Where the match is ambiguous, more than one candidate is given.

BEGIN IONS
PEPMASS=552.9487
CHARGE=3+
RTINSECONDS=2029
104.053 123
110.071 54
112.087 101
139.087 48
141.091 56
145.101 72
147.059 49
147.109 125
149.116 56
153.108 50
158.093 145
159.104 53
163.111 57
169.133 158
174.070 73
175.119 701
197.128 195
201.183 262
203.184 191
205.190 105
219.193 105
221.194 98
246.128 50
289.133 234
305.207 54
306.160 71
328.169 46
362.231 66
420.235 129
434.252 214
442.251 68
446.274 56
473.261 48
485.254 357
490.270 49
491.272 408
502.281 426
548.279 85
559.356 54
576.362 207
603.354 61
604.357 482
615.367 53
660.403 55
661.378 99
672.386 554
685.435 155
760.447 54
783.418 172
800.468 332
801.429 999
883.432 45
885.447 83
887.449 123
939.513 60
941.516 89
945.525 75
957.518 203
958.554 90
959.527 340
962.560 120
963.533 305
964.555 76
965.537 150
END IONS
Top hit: no reliable match

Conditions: In terms of species, the sample is from Capra hircus. Sample details: strain: Anhui white goat; material: ovary; itraq mix: prepubertal and pubertal ovaries. The enzyme used for digestion was trypsin. Note that the instrument was Q Exactive HF.